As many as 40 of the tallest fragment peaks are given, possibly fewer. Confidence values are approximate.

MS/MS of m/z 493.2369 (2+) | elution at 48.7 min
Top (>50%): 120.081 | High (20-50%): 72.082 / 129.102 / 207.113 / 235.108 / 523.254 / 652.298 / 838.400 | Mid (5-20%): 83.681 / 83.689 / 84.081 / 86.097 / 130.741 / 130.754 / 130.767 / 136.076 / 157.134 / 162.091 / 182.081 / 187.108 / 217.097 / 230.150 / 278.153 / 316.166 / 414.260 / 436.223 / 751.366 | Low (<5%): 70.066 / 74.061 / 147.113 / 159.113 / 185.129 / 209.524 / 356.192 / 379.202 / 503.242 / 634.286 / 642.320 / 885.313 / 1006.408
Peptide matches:
1. FSVESGTKM (confidence 99%)
PTMs: none
Elemental formula: C42H68N10O15S
Theoretical neutral mass: 984.4586 Da
Intensity explained: 67%
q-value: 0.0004
From protein: Zinc finger protein 638 (ZNF638, Q14966)
Residues: 285-293
Organism: Homo sapiens
Observed mass: 984.459 Da
Order not shown by the fragments: K8-M9
Matched peaks: y2 278.153 | y3 379.202 | y4 436.223 | y5 523.254 | y6 652.298 | y7 751.366 | y8 838.400 | b2 235.108 | y6-H2O 634.286 | b2-H2O 217.097 | b3-H2O 316.166 | a2 207.113 | internal-SV-CO 159.113 | internal-SV 187.108 | internal-TK 230.150 | imm V 72.082 | imm T 74.061 | imm K-NH3 84.081 | imm F 120.081

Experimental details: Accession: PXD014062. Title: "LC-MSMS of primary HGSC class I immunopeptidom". The sample material stems from Homo sapiens. Recorded for this sample: material: ovarian tumor tissue; clinical group: high-grade serous ovarian carcinoma; extract: MHC class I immunoprecipitated peptides (W6/32). Digestion protocol: none (no protease). Instrument used: Q Exactive HF.